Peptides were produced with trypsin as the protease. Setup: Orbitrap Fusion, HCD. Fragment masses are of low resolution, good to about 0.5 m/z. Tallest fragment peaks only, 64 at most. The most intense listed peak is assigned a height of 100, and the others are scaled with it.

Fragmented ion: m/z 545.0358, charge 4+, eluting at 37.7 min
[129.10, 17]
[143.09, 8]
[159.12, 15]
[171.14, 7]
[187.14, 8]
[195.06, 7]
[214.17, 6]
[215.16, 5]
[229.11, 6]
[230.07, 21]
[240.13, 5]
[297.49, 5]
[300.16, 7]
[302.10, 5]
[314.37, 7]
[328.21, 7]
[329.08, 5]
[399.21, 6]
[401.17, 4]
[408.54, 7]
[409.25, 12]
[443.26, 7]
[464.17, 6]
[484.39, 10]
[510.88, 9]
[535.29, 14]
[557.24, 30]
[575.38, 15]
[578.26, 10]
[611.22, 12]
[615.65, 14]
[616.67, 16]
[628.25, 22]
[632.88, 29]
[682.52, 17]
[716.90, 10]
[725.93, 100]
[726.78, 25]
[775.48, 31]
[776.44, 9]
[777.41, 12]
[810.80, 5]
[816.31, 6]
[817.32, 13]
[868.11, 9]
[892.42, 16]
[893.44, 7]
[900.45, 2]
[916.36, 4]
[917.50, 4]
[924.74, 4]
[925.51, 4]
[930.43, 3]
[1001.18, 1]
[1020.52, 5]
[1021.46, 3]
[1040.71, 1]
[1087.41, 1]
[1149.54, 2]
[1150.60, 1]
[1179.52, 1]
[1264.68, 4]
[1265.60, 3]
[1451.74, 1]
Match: TQVNNAVSVDEKDIEAFK(ac)K
Probability correct: 0.85
Competing matches: none
Elemental formula: C94H153N25O34
Theoretical neutral mass: 2176.1012 Da
Matched intensity: 66%
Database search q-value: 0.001
Order not shown by the fragments: T1-Q2, V3-N4, I14-E15, K18-K19
Peak annotations: [(129.10, "y1-H2O"), (159.12, "y2++"), (230.07, "b2"), (300.16, "y2-NH3"), (443.26, "b4"), (464.17, "y3"), (484.39, "y12+++"), (510.88, "y8++"), (535.29, "y4"), (557.24, "b5"), (575.38, "y9++"), (611.22, "b6-NH3"), (628.25, "b6"), (632.88, "y10++"), (682.52, "y11++"), (716.90, "y12-H2O++"), (725.93, "y12++"), (775.48, "y13++"), (777.41, "y6"), (810.80, "y14++"), (868.11, "y15++"), (892.42, "y7"), (893.44, "y7 isotope"), (1020.52, "y8"), (1021.46, "y8 isotope"), (1149.54, "y9"), (1150.60, "y9 isotope"), (1264.68, "y10"), (1265.60, "y10 isotope")]